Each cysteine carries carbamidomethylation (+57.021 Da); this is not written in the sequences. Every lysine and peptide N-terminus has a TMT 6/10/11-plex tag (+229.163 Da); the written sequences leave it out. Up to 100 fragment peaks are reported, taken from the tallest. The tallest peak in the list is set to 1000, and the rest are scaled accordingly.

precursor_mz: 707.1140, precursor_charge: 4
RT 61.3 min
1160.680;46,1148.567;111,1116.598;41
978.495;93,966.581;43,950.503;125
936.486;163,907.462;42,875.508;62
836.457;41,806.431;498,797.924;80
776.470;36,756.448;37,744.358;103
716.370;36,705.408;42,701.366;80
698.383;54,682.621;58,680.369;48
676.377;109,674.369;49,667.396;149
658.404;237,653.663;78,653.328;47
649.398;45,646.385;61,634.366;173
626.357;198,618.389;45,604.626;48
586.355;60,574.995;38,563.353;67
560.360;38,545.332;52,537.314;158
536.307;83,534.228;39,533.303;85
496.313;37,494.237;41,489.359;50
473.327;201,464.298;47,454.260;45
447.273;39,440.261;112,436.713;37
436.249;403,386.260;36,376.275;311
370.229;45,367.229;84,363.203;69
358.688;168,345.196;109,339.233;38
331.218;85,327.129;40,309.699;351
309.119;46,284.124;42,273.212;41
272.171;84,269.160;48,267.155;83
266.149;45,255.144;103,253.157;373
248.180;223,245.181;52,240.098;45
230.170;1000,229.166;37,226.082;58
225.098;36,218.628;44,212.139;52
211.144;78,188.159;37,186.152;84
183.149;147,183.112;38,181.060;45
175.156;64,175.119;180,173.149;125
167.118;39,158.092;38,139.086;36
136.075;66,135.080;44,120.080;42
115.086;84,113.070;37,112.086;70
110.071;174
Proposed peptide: HS(ph)PIQNLDPPLRPDSGSAPPPAPR (confidence 0.99)
PTMs: phosphorylation on S2
Formula: C118[13C]4H195N35[15N]O39P
Calculated monoisotopic mass: 2824.4224 Da
Intensity explained: 45%
Cleavages seen: 13 of 23
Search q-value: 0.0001
Interpreted peaks:
175.119,y1 +R
272.171,y2 +P
440.261,y4 +PA
537.314,y5 +P
269.160,y5++
634.366,y6 +P
705.408,y7 +A
936.486,y10 +SGS
1148.567,y12 +PD
806.431,y16++
367.229,b1 +H
534.228,b2 +S(ph)
744.358,b4 +PI
436.713,b5++ +Q
158.092,y1-NH3
255.144,y2-NH3
797.924,y16-NH3++
436.249,b2-H3PO4
218.628,b2-H3PO4++
533.303,b3-H3PO4
267.155,b3-H3PO4++
646.385,b4-H3PO4
1116.598,b8-H3PO4
339.233,a1
716.370,a4
682.621,prec-H3PO4++++
266.149,internal-APP
363.203,internal-APPP
464.298,internal-PPLR
676.377,internal-PPLRPD
110.071,immonium H
112.086,immonium R-NH3
230.170,cleaved tag

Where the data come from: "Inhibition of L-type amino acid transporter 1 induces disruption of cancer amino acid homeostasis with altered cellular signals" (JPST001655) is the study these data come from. The sample was obtained from Homo sapiens. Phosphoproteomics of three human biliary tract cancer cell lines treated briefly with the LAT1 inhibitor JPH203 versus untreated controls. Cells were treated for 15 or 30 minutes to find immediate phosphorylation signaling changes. Sample conditions: material: biliary tract cancer cells; strain: KKU-100; time: 15 min; extract: Fe(III)-IMAC phosphopeptide enrichment. Digestion was done with trypsin. Instrument for these spectra: Q Exactive.